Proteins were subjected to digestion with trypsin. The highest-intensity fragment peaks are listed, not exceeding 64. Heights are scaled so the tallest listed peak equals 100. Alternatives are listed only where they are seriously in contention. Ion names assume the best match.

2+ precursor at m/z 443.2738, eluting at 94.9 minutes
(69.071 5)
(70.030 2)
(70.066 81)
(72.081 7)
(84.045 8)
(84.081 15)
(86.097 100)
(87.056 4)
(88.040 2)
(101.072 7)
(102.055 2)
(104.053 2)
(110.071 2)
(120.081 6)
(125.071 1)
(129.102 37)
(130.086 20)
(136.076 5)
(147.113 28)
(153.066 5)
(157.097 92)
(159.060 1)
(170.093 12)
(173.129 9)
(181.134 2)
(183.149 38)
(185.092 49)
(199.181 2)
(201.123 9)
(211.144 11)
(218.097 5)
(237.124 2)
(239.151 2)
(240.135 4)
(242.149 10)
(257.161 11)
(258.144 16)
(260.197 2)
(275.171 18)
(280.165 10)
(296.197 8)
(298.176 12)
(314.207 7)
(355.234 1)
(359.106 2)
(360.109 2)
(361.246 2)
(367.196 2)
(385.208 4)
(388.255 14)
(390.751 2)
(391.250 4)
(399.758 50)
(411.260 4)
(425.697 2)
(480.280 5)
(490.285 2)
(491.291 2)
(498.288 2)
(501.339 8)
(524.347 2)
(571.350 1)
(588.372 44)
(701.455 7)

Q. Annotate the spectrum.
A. 147.113 y1 +K; 275.171 y2 +Q; 388.255 y3 +L; 501.339 y4 +L; 588.372 y5 +S; 701.455 y6 +I; 399.758 y7^2+ +P; 185.092 b2 +SP; 298.176 b3 +I; 385.208 b4 +S; 498.288 b5 +L; 129.102 y1-18; 130.086 y1-17; 257.161 y2-18; 258.144 y2-17; 571.350 y5-17; 390.751 y7-18^2+; 280.165 b3-18; 367.196 b4-18; 480.280 b5-18; 157.097 a2; 173.129 internal IS-28; 183.149 internal PI-28; 201.123 internal IS; 211.144 internal PI; 242.149 internal LQ; 296.197 internal ISL-18; 314.207 internal ISL; 355.234 internal LLQ; 411.260 internal PISL; 524.347 internal PISLL; 70.066 immonium P; 84.045 immonium Q-17; 84.081 immonium K-17; 86.097 immonium L/I; 101.072 immonium Q

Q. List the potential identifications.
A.
- SPISLLQK: 0.99

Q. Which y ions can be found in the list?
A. y1, y2, y3, y4, y5, y6 and y7.

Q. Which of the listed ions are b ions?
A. b2, b3, b4 and b5.

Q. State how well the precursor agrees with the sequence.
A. A theoretical m/z of 443.2738 puts the error at -0.1 ppm.